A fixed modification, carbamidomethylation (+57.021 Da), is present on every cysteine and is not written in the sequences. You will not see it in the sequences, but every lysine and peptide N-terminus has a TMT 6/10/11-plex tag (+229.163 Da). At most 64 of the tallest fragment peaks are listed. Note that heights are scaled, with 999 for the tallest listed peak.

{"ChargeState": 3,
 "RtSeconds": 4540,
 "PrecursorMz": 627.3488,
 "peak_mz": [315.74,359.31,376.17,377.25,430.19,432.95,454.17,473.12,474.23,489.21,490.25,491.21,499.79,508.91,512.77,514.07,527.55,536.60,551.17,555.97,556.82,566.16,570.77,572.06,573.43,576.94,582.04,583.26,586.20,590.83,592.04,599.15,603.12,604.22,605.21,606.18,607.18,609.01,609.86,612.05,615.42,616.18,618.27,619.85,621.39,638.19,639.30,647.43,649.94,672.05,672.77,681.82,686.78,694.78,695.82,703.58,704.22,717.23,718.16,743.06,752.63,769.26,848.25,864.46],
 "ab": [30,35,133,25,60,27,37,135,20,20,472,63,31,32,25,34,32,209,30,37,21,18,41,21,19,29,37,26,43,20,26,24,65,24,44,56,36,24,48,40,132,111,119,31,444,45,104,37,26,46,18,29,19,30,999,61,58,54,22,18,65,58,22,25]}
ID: SIPLESCFNINK (prob. 99%)
Modified residues: only the fixed ones
Formula: C78[13C]8H140N18[15N]2O24S
Precursor error: -1.8 ppm
Intensity explained: 54%
Cleavages seen: 6 of 11
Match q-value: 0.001
From protein: Insulin receptor substrate 1 (Irs1, P35569)
Residues: 63-74
Assignments: {"y1": 376.17, "y1 isotope": 377.25, "b2": 430.19, "y2-NH3": 473.12, "y2-NH3 isotope": 474.23, "y2": 490.25, "y2 isotope": 491.21, "prec-H2O^3+": 621.39, "b9^2+": 639.30, "b10^2+": 695.82, "b5": 769.26, "y5": 864.46}

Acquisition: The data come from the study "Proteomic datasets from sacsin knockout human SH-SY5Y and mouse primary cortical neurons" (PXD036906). In terms of species, the sample is from Mus musculus. Digestion was done with trypsin. The peptide ions were fragmented by CID. Low-resolution MS/MS; allow 0.5 m/z on fragment masses.